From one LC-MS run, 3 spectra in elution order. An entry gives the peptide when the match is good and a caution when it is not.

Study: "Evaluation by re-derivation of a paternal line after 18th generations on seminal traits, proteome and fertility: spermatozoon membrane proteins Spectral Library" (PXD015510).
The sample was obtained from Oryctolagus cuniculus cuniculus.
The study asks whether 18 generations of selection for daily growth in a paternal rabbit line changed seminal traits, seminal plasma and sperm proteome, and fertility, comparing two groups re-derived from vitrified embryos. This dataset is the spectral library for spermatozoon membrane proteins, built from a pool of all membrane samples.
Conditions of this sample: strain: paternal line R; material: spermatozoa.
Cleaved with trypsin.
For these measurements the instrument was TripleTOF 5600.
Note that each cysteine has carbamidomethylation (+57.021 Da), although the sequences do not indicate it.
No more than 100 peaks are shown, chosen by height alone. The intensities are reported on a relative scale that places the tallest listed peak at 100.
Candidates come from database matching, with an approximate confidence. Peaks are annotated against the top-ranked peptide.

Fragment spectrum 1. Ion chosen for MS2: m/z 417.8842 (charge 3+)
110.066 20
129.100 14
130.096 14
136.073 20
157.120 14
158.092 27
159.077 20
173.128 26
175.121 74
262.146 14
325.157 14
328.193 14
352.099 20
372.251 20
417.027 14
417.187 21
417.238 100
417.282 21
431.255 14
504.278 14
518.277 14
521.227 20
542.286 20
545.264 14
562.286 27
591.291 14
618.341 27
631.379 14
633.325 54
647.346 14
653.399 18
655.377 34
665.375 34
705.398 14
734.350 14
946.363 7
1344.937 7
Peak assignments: no assignments
Best match: none found

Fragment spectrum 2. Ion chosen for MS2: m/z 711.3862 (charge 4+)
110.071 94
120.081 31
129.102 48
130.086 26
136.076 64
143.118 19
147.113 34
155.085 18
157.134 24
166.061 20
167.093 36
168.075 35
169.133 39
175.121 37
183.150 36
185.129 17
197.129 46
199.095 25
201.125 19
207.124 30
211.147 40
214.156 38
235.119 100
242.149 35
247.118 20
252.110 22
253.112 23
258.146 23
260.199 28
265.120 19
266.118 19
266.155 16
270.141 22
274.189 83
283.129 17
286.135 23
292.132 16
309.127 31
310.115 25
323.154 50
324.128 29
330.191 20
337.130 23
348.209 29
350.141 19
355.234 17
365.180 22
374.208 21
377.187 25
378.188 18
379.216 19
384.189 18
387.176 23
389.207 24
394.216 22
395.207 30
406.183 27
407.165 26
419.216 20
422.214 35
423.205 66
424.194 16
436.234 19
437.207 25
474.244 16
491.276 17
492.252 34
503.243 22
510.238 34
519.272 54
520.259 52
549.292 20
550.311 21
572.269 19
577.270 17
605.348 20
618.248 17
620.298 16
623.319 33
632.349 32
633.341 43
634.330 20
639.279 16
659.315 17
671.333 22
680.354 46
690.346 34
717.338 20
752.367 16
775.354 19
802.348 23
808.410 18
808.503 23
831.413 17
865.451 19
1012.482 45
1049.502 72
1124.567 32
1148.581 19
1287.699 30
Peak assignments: no assignments
Best match: unassigned

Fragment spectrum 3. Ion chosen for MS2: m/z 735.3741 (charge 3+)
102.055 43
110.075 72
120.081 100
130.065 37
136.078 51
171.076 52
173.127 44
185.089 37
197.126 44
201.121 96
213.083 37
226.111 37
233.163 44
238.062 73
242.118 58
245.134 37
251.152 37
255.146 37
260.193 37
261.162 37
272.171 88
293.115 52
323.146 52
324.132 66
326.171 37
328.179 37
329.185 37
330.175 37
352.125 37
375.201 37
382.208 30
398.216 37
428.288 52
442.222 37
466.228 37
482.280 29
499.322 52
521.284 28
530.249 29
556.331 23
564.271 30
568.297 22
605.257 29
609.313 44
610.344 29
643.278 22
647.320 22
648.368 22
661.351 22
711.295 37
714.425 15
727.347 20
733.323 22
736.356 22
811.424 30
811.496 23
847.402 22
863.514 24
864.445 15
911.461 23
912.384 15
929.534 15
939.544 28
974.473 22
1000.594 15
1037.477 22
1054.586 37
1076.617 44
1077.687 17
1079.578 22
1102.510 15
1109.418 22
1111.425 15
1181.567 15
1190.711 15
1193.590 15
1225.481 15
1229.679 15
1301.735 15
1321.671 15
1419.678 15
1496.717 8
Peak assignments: no assignments
Best match: no reliable match